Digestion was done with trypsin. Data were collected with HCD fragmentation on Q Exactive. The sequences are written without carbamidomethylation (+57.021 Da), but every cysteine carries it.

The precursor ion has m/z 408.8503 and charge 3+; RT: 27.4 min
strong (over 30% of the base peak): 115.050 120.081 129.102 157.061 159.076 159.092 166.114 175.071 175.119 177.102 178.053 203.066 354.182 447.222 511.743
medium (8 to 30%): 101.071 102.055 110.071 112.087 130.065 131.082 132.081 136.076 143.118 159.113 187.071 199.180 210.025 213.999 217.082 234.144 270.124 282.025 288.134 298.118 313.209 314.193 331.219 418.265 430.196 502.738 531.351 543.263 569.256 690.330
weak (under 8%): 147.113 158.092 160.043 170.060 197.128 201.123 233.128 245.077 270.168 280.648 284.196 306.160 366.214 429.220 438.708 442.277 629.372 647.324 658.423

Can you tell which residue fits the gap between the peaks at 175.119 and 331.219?
Here the gap is 156.100, a match for arginine (R) with its residue mass of 156.101.

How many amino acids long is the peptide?
Residue count: 9.

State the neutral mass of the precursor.
Subtract 1.00728 from the m/z and multiply the result by 3: 1223.529 Da.

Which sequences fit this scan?
SDEWFNDRR, probability 0.99

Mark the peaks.
175.119: y1; 331.219: y2; 166.114: y2 2+; 280.648: y4 2+; 354.182: y5 2+; 447.222: y6 2+; 511.743: y7 2+; 569.256: y8 2+; 203.066: b2; 158.092: y1-NH3; 313.209: y2-H2O; 314.193: y2-NH3; 429.220: y3-NH3; 543.263: y4-NH3; 690.330: y5-NH3; 438.708: y6-NH3 2+; 502.738: y7-H2O 2+; 175.071: a2; 217.082: int DE-CO; 245.077: int DE; 102.055: immonium E; 112.087: immonium R-NH3; 120.081: immonium F; 159.092: immonium W

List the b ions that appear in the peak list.
b2.

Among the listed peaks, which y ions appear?
y1, y2, y4, y5, y6, y7 and y8.